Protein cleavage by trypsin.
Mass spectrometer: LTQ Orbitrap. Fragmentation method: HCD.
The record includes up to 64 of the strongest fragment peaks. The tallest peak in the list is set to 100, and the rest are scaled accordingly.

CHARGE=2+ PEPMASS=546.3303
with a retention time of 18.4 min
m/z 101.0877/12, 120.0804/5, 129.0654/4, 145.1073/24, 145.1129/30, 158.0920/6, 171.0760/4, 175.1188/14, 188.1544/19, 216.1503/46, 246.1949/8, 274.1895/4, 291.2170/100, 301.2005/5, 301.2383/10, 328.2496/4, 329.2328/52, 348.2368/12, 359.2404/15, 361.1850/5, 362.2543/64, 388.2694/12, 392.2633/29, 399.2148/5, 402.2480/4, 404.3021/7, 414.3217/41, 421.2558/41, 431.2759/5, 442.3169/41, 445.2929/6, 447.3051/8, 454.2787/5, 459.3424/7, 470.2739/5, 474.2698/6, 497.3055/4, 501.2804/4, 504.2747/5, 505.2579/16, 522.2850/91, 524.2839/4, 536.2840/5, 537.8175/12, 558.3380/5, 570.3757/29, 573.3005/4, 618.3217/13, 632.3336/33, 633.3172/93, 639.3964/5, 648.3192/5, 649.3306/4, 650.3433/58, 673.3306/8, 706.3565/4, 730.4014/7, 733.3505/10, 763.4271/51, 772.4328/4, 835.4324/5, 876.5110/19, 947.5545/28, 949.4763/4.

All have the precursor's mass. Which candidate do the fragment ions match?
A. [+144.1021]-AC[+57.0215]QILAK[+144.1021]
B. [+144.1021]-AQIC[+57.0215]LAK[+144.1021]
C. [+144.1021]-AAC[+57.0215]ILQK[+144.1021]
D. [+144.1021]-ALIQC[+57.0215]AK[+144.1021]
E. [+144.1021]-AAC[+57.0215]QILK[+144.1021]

Option D: [+144.1021]-ALIQC[+57.0215]AK[+144.1021]. Matched b and y ions: 5 for A, 5 for B, 3 for C, 11 for D and 4 for E.

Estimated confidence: very strong, 99%
Labelled peaks:
291.22 → y1
362.25 → y2
522.29 → y3
650.34 → y4
763.43 → y5
876.51 → y6
216.15 → b1
329.23 → b2
442.32 → b3
570.38 → b4
730.40 → b5
274.19 → y1-17
504.27 → y3-18
505.26 → y3-17
632.33 → y4-18
633.32 → y4-17
188.15 → a1
301.24 → a2
414.32 → a3
537.82 → prec-17^2